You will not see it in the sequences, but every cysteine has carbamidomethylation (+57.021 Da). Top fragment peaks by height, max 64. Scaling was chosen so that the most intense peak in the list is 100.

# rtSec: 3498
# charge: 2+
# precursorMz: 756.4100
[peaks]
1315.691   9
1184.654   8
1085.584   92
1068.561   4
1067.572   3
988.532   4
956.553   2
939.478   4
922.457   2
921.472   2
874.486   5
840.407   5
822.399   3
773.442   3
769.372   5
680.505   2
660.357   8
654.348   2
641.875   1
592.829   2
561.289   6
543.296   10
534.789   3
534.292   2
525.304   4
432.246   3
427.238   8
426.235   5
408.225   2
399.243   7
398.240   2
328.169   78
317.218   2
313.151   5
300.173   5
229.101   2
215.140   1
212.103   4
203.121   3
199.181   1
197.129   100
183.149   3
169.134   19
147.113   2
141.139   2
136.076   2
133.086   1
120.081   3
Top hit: [Delta:H(2)C(2)]-VAMVPNTIVEDAVK
Certainty: 85%
Other contenders: none close
Cleavages seen: 11 of 13
From protein: Sll1762 protein (sll1762, P73643)
Organism: Synechocystis sp.
Assignments: 197.13 = b2, 1085.58 = y10, 328.17 = b3, 169.13 = a2, 543.30 = y10^2, 1315.69 = y12, 427.24 = b4, 660.36 = y6, 1184.65 = y11, 399.24 = a4, 561.29 = y5, 313.15 = internal PNT, 300.17 = a3, 874.49 = y8, 426.24 = internal PNTI, 212.10 = internal PN, 525.30 = internal PNTIV, 1068.56 = y10-17, 988.53 = y9, 1067.57 = y10-18, 773.44 = y7, 432.25 = y4, 147.11 = y1, 654.35 = internal PNTIVE, 317.22 = y3, 534.29 = y10-18^2, 592.83 = y11^2, 215.14 = internal TI

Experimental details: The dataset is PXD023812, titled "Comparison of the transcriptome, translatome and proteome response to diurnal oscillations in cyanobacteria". The analysed material came from Synechocystis sp. PCC 6803 substr. GT-I. Sample conditions: strain: PCC 6803 substrain GT-I; material: cells; medium: BG-11; setting: turbidostat photobioreactor, artificial day-night light regime, 7% CO2. Digested with trypsin. MS instrument: Q Exactive HF | fragmentation: HCD.